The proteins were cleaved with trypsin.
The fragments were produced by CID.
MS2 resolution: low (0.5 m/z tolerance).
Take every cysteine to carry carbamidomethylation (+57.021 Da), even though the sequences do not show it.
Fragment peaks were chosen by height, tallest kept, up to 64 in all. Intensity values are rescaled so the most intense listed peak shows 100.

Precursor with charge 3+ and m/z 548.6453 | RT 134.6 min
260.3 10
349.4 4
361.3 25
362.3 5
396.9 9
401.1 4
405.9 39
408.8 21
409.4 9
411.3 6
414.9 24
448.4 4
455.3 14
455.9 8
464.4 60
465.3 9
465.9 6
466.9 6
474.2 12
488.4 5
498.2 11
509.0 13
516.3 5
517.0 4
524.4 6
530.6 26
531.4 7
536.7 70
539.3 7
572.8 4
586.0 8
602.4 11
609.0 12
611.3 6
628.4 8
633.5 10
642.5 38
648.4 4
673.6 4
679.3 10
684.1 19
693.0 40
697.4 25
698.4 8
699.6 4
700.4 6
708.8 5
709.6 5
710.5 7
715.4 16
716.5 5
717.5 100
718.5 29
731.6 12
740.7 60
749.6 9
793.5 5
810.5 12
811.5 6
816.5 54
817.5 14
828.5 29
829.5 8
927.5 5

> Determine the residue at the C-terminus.
Lysine, symbol K.

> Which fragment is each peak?
y2 +IK = 260.3, y3 +T = 361.3, y4 +L = 474.2, y5 +Q = 602.4, y6 +D = 717.5, y7 +V = 816.5, y7^2 = 408.8, y9^2 +SL = 509.0, y11^2 +LS = 609.0, y12^2 +E = 673.6, y13^2 +A = 708.8, b6 = 628.4, b7 +S = 715.4, b8 +L = 828.5, b8^2 = 414.9, b9 +V = 927.5, b9^2 = 464.4, b11^2 +DQ = 586.0, b12^2 +L = 642.5, b13^2 +T = 693.0, b4-NH3 = 411.3, b5-NH3 = 524.4, b6-NH3 = 611.3, b7-H2O = 697.4, b8-H2O = 810.5, b8-H2O^2 = 405.9, b9-H2O^2 = 455.3, b12-H2O^2 = 633.5, b13-H2O^2 = 684.1, b14-H2O^2 = 740.7, b14^2 or y14-H2O^2 = 749.6, y3 13C = 362.3, b7 13C = 716.5, y6 13C = 718.5, y7 13C = 817.5, b8 13C = 829.5

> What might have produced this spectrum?
QVAELSSLVDQLTIK [99%]

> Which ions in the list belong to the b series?
b6, b7, b8, b9, b11, b12 and b13.

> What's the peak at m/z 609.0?
The ion y11^2 accounts for m/z 609.0: the last 11 residues (LSSLVDQLTIK), charge 2+.

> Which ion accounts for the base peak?
The signal at m/z 717.5 is annotated y6: the last 6 residues (DQLTIK), charge 1+.

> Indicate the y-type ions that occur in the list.
y2, y3, y4, y5, y6, y7, y9, y11, y12 and y13.